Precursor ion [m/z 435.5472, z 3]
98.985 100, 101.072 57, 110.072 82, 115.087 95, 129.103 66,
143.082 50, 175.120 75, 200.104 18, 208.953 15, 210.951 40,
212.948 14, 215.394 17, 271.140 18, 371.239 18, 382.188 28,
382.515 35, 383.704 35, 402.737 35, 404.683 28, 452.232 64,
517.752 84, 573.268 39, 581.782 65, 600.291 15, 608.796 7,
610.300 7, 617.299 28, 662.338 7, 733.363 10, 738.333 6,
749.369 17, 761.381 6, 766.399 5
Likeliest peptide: AAQMHSGYQRR, probability 99%
Modifications: none
Chemical formula: C53H85N21O16S
Precursor mass error: -0.5 ppm
Intensity explained: 62%
Backbone bonds with an ion: 6 of 10
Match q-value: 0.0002
Peaks accounted for: 175.120 is y1+ +R; 766.399 is y6+; 383.704 is y6++; 452.232 is y7++ +H; 517.752 is y8++ +M; 581.782 is y9++ +Q; 617.299 is y10++ +A; 143.082 is b2+ +AA; 271.140 is b3+ +Q; 662.338 is y5-NH3+; 749.369 is y6-NH3+; 573.268 is y9-NH3++; 115.087 is a2+; 200.104 is int AQ; 101.072 is Imm-Q; 110.072 is Imm-H

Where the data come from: Sample species: Mus musculus. Recorded for this sample: material: nuclear extract; extract: GFP-trap immunoprecipitate. Digestion enzyme: trypsin. Run on Q Exactive HF-X, fragmented with HCD.